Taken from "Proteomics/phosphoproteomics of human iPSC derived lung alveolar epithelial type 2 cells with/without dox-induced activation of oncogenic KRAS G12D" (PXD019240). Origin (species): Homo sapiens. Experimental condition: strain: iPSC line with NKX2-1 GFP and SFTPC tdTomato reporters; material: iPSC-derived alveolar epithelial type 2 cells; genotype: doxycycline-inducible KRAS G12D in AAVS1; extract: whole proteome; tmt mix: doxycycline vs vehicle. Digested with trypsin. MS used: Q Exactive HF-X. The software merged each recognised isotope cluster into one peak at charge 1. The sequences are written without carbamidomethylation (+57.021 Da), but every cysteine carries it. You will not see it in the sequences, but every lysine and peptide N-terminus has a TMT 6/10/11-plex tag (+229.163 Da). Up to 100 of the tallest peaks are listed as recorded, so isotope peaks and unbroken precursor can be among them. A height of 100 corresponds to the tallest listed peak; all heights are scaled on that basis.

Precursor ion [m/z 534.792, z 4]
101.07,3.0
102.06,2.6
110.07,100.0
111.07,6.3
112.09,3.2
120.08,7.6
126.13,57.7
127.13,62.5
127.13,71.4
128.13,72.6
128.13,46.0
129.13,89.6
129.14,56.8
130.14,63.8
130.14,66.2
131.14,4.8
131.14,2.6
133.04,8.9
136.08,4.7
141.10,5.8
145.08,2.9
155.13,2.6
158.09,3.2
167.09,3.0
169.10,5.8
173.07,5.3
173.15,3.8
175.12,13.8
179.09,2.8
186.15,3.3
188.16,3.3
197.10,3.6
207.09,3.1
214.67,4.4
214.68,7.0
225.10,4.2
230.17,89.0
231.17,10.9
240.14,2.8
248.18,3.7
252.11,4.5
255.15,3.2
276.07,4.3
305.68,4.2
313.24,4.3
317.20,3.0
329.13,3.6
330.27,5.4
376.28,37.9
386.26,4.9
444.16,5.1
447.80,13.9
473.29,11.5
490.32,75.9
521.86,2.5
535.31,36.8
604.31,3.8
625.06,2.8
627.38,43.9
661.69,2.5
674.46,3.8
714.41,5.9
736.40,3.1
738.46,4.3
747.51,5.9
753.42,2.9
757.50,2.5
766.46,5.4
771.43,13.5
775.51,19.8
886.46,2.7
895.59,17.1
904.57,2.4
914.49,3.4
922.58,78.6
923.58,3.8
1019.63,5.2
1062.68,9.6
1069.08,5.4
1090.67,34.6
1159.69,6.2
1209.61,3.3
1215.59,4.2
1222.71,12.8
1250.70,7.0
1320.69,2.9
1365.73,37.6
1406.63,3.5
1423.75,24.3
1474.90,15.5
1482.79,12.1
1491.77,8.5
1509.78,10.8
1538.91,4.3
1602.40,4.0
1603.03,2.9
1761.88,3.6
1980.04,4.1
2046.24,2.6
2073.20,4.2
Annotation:
mz,ion
376.28,y1+ +K
490.32,y2+ +N
627.38,y3+ +H
714.41,y4+ +S
771.43,y5+ +G
886.46,y6+ +D
317.20,b1+ +S
674.46,b2+ +K
775.51,b3+ +T
922.58,b4+ +F
1019.63,b5+ +P
1090.67,b6+ +A
1250.70,b7+ +C
1365.73,b8+ +D
1509.78,b10+ +GS
473.29,y2-NH3+
305.68,y3-NH3++
753.42,y5-H2O+
757.50,b3-H2O+
904.57,b4-H2O+
1491.77,b10-H2O+
747.51,a3+
1062.68,a6+
1222.71,a7+
141.10,int. PA-CO
169.10,int. PA
197.10,int. SH-CO
207.09,int. SH-H2O
225.10,int. SH
252.11,int. HN
276.07,int. CD
329.13,int. PAC
444.16,int. PACD
110.07,imm H
120.08,imm F
133.04,imm C(cam)
230.17,whole tag
126.13,tag reporter
127.13,tag reporter
127.13,tag reporter
128.13,tag reporter
128.13,tag reporter
129.13,tag reporter
129.14,tag reporter
130.14,tag reporter
130.14,tag reporter
131.14,tag reporter
131.14,tag reporter
111.07,imm H M+1
231.17,whole tag M+1
923.58,b4+ M+1
Top hit: SKTFPACDGSHNK
Est. probability: 99%
Formula: C84[13C]12H153N22[15N]3O27S
Theoretical neutral mass: 2135.1402 Da
Cleavages seen: 12 of 12
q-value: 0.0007
Source protein: CDGSH iron-sulfur domain-containing protein 2 (CISD2, Q8N5K1)
Protein positions: 104-116
Protein's organism: Homo sapiens
Observed mass: 2135.139 Da
Residues whose order the peaks leave open: none